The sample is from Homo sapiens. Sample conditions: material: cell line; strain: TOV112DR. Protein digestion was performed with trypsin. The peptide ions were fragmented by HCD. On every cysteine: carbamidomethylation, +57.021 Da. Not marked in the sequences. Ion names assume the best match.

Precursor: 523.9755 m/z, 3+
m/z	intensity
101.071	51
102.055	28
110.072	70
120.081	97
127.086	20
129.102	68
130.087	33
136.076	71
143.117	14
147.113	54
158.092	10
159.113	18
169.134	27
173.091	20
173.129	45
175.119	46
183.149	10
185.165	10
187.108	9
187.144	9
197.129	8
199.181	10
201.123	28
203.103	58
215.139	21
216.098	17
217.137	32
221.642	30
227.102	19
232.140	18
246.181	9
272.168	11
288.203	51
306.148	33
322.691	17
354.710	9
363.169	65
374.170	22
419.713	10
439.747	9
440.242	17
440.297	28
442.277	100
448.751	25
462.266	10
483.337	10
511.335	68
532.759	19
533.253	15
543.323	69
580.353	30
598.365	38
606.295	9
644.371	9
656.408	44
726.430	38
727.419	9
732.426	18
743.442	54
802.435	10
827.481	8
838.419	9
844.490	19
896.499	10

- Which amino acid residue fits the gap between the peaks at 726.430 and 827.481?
  A difference of 101.051 is observed; it matches threonine (T), residue mass 101.048.

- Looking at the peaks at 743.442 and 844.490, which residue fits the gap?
  The spacing of 101.048 matches threonine (T), whose residue mass is 101.048.

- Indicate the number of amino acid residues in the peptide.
  The peptide is 15 residues long.

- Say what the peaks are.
  y1: 175.119
y2: 232.140
y4: 442.277
y4++: 221.642
y5: 543.323
y5++: 272.168
y6: 656.408
y7: 743.442
y8: 844.490
b4: 440.297
b5: 511.335
b6: 598.365
b7: 726.430
b8: 827.481
y1-NH3: 158.092
b6-H2O: 580.353
b7-H2O++: 354.710
b9-H2O: 896.499
b9-H2O++: 448.751
a5: 483.337
immonium Q: 101.071

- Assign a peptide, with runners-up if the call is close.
  RAVLASQTSLTPLGR
Estimated probability: 0.99

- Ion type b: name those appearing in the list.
  b4, b5, b6, b7 and b8.

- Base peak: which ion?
  m/z 442.277 is labelled y4, which refers to the last 4 residues (PLGR), charge 1+.

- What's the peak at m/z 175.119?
  m/z 175.119 is identified as y1, representing the last residue (R), charge 1+.